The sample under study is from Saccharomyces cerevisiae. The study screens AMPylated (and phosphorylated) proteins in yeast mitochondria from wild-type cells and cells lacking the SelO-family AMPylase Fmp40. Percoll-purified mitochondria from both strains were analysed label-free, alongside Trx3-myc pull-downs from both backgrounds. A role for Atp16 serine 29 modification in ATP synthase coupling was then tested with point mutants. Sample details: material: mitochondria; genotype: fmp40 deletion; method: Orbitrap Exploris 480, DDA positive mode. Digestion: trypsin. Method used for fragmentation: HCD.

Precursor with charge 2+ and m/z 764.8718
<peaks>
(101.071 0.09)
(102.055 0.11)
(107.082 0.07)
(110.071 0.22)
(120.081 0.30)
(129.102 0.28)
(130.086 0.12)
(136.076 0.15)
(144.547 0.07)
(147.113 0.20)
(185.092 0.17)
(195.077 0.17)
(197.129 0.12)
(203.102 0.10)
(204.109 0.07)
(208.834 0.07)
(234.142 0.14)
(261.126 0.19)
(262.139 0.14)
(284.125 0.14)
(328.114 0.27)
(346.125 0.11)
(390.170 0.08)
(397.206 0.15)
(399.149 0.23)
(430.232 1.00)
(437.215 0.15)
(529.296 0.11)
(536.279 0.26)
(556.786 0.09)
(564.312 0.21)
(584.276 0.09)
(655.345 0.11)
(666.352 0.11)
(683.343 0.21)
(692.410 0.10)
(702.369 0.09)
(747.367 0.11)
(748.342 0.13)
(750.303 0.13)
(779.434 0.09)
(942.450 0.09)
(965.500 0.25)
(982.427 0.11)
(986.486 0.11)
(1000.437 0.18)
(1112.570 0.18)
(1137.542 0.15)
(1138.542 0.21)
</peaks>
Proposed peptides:
1) ETDAFGEIHVPADK (confidence 0.99)
Mods: none
Elemental formula: C67H101N17O24
Calculated monoisotopic mass: 1527.7205 Da
Bonds covered: 9 of 13
Protein match: Fumarate hydratase, mitochondrial (FUM1, P08417)
Residues: 31-44
Species: Saccharomyces cerevisiae
Measured neutral mass: 1527.729 Da
Peptide ends: one end was not made by the enzyme
Residues the ladder does not order: E1-D3, G6-E7, P11-A12
Interpreted peaks: {"a1+": 102.055, "imm H": 110.071, "imm F": 120.081, "y1-H2O+": 129.102, "y1-NH3+": 130.086, "y1+": 147.113, "internal-VP": 197.129, "a2+": 203.102, "y2+": 262.139, "internal-PAD": 284.125, "b3-H2O+": 328.114, "b3+": 346.125, "b4-H2O+": 399.149, "y4+": 430.232, "internal-GEIH": 437.215, "y5+": 529.296, "y10++": 556.786, "y6+": 666.352, "b7+": 750.303, "y7+": 779.434, "y9+": 965.500, "b9-H2O+": 982.427, "b9+": 1000.437, "y10+": 1112.570}